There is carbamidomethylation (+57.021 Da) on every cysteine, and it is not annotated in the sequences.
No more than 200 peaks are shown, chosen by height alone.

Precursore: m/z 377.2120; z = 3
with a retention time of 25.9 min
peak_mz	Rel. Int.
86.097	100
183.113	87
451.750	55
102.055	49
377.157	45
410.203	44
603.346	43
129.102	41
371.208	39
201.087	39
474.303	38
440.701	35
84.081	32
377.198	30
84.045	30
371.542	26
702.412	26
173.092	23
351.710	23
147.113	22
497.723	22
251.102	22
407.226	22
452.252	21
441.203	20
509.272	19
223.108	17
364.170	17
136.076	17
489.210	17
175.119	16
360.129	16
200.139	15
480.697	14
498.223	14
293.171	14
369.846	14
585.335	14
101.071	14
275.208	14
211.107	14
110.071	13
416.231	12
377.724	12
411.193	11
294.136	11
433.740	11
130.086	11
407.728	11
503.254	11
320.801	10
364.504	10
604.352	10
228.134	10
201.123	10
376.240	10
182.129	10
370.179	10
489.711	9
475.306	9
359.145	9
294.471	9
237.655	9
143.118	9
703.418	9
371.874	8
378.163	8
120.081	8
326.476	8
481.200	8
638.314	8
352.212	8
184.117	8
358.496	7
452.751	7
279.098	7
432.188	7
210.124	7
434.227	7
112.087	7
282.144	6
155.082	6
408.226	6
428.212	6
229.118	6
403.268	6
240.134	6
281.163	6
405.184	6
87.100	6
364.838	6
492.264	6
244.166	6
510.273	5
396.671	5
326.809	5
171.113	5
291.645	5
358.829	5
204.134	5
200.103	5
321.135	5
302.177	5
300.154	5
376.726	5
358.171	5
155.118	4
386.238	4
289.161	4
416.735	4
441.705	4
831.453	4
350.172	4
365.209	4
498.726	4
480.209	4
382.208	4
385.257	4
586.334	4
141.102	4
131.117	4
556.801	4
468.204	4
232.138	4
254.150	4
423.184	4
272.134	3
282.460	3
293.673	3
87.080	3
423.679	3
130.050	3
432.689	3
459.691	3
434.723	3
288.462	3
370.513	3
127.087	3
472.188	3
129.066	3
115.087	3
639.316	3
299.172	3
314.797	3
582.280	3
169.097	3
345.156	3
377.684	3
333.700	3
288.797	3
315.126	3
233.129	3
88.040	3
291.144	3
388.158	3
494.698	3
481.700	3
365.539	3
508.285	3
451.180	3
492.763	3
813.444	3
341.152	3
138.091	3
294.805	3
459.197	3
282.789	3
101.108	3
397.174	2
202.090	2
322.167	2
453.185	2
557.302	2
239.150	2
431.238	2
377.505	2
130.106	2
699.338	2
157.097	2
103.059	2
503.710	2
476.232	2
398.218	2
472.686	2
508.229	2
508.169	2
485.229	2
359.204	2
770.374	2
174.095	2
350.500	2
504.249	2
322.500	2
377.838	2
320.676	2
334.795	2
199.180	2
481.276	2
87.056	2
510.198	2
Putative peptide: QVAEVEAQKK
Probability: 0.99
Molecular formula: C48H84N14O17
Explained intensity: 42%
From protein: Golgin subfamily A member 4 (GOLGA4, Q13439)
Residues: 841-850
Species: Homo sapiens
Neutral mass: 1128.614 Da
Explained peaks:
84.045,imm E-H2O
84.081,imm K-NH3
101.071,a1
101.108,imm K
102.055,imm E
103.059,imm E 13C
129.102,y1-H2O
130.086,y1-NH3
130.106,y1-H2O 13C
147.113,y1
200.139,a2
210.124,b2-H2O
211.107,b2-NH3
228.134,b2
237.655,y4++
275.208,y2
281.163,b3-H2O
282.144,b3-NH3
293.171,y5-H2O++
293.673,y5-H2O++ 13C
299.172,b3
300.154,int(VAE)
302.177,y5++
351.710,y6++
352.212,y6++ 13C
371.208,prec-H2O+++
371.542,prec-H2O+++ 13C
371.874,prec-H2O+++ 13C2
385.257,y3-H2O
386.238,y3-NH3
403.268,y3
407.226,y7-H2O++
407.728,y7-H2O++ 13C
408.226,y7-H2O++ 13C2
410.203,b4-H2O
416.231,y7++
416.735,y7++ 13C
428.212,b4
451.750,y8++
452.252,y8++ 13C
452.751,y8++ 13C2
474.303,y4
475.306,y4 13C
492.264,b9++
492.763,b9++ 13C
509.272,b5-H2O
510.273,b5-H2O 13C
585.335,y5-H2O
586.334,y5-H2O 13C
603.346,y5
604.352,y5 13C
638.314,b6-H2O
639.316,b6-H2O 13C
702.412,y6
703.418,y6 13C
813.444,y7-H2O
831.453,y7

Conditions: The sample comes from Homo sapiens. Conditions of this sample: material: glioblastoma cell line cells. Fragmented by HCD.